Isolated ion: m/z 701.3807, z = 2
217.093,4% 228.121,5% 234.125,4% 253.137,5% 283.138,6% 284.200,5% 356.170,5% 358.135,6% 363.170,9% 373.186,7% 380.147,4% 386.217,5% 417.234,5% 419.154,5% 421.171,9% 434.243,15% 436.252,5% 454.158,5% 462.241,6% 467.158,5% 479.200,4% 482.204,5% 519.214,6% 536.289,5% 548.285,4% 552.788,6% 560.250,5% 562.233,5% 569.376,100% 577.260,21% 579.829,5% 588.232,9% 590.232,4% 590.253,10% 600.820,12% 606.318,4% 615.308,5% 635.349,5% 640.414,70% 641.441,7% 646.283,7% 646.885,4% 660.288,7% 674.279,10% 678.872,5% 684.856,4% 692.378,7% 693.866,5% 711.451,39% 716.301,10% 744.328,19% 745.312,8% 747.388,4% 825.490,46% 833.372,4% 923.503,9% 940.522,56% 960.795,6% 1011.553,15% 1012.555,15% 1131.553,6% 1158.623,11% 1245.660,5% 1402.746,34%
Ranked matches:
1) GVSFADNAAPLIAR 99%
Formula: C62H100N18O19 | Theoretical neutral mass: 1400.7412 Da | Precursor error: +4.0 ppm | Protein match: Haloacid dehalogenase superfamily, subfamily IA (CCNA_03429, A0A0H3CEW8) | Position in protein: 55-68 | Precursor neutral mass: 1400.747 Da | Stretches of unproven order: G1-V2, P10-R14
Peak labels: 569.376 = y5, 640.414 = y6, 711.451 = y7, 825.490 = y8, 940.522 = y9, 1011.553 = y10, 1158.623 = y11, 1245.660 = y12, 462.241 = b5, 577.260 = b6, 833.372 = b9, 923.503 = y9-17, 373.186 = b4-18, 674.279 = b7-17, 744.328 = b8-18, 745.312 = b8-17, 692.378 = parent-18(2+), 421.171 = int(SFAD), 1012.555 = y10 13C

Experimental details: Biological source: Caulobacter vibrioides NA1000. Conditions of this sample: strain: NA1000; material: whole cells. Digestion protease: trypsin. Recorded on timsTOF Pro.